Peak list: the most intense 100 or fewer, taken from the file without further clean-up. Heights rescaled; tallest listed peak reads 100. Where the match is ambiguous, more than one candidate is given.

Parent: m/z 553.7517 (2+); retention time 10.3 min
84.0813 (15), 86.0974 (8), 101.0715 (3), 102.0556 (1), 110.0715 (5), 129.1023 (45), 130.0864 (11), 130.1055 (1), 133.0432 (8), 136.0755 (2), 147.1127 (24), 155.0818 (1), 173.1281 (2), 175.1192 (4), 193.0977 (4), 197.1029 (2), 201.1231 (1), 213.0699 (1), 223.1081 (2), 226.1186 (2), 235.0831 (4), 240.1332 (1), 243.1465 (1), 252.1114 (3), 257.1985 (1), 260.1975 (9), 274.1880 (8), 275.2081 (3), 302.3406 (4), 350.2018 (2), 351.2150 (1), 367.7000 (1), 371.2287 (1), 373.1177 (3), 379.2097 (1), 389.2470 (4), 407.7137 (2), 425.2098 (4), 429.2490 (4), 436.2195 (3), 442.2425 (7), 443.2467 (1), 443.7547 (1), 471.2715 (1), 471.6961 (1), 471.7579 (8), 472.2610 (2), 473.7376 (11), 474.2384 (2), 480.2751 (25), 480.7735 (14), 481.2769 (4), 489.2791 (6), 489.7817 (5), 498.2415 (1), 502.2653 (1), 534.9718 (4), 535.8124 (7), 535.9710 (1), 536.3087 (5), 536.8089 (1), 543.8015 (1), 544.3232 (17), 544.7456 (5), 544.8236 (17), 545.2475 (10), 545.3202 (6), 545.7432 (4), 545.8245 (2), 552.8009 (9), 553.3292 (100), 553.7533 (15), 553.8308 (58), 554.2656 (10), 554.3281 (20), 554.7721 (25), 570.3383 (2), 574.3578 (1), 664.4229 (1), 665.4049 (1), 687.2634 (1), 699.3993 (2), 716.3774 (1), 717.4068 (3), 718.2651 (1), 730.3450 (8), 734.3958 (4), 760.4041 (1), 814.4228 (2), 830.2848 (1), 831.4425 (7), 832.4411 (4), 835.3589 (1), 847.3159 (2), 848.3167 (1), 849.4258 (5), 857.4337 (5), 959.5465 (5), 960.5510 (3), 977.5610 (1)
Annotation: y1 +K at 147.1127, y2 +I at 260.1975, y3 +E at 389.2470, y5 +GK at 574.3578, y6 +C[Carbamidomethyl] at 734.3958, y6^2 at 367.7000, y7 +D at 849.4258, y7^2 at 425.2098, y8^2 +P at 473.7376, b3 +C[Carbamidomethyl]PD at 373.1177, b6 +C[Carbamidomethyl]GK at 718.2651, b7 +E at 847.3159, y1-18 at 129.1023, y1-17 at 130.0864, y3-18 at 371.2287, y6-18 at 716.3774, b7-17 at 830.2848, b8-18^2 at 471.6961, a1 at 133.0432, prec-18^2 at 544.7456, prec-17^2 at 545.2475, prec^2 at 553.7533, imm(K-17) at 84.0813, imm(L/I) at 86.0974, imm(E) at 102.0556, y1-18+i at 130.1055, y8^2+i at 474.2384, b7+i at 848.3167
Best match: C[Carbamidomethyl]PDC[Carbamidomethyl]GKEIK (moderate, 65%); C[Carbamidomethyl]PDC[Carbamidomethyl]GKELK (very weak, 30%)
The sequence fits with Ile and with Leu.

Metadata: Proteins were proteolysed with trypsin.